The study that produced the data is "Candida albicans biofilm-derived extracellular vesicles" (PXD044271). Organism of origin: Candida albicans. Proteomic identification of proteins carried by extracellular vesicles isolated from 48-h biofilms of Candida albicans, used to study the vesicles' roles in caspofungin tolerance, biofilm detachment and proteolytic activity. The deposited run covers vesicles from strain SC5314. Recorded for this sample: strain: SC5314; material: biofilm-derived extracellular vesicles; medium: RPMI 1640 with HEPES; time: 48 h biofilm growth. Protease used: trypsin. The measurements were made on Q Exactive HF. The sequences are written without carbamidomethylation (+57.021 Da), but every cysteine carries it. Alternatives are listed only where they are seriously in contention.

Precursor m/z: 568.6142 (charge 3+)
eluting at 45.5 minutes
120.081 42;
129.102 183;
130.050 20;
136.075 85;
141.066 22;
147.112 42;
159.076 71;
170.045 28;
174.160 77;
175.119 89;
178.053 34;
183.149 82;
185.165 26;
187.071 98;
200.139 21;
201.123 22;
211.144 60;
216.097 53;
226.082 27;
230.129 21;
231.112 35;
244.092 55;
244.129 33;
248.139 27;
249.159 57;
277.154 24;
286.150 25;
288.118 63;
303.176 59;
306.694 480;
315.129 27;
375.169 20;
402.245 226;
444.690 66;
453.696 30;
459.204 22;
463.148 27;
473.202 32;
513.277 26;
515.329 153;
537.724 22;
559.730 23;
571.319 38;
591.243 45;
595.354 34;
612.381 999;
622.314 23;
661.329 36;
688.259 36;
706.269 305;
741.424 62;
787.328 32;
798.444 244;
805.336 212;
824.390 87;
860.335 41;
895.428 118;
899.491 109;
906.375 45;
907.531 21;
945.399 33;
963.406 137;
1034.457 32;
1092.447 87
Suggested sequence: KDMTDDVTGEPLVQR
Assignment confidence: very high, 99%
Mods: none; Explained intensity: 74%; Neutral mass: 1702.821 Da
Identified fragments:
120.081 42 none;
129.102 183 none;
130.050 20 none;
136.075 85 none;
141.066 22 int TG-H2O;
147.112 42 none;
159.076 71 int TG;
170.045 28 none;
174.160 77 none;
175.119 89 y1;
178.053 34 none;
183.149 82 int PL-CO;
185.165 26 none;
187.071 98 int GE;
200.139 21 none;
201.123 22 int VT;
211.144 60 int PL;
216.097 53 none;
226.082 27 none;
230.129 21 none;
231.112 35 none;
244.092 55 none;
244.129 33 b2;
248.139 27 none;
249.159 57 none;
277.154 24 none;
286.150 25 y2-NH3;
288.118 63 int TGE;
303.176 59 y2;
306.694 480 y5 2+;
315.129 27 none;
375.169 20 b3;
402.245 226 y3;
444.690 66 b8-H2O 2+;
453.696 30 b8 2+;
459.204 22 none;
463.148 27 int DMTD;
473.202 32 b9-H2O 2+;
513.277 26 none;
515.329 153 y4;
537.724 22 b10-H2O 2+;
559.730 23 none;
571.319 38 none;
591.243 45 b5;
595.354 34 y5-NH3;
612.381 999 y5;
622.314 23 none;
661.329 36 none;
688.259 36 b6-H2O;
706.269 305 b6;
741.424 62 y6;
787.328 32 b7-H2O;
798.444 244 y7;
805.336 212 b7;
824.390 87 none;
860.335 41 none;
895.428 118 none;
899.491 109 y8;
906.375 45 none;
907.531 21 none;
945.399 33 b9-H2O;
963.406 137 b9;
1034.457 32 none;
1092.447 87 b10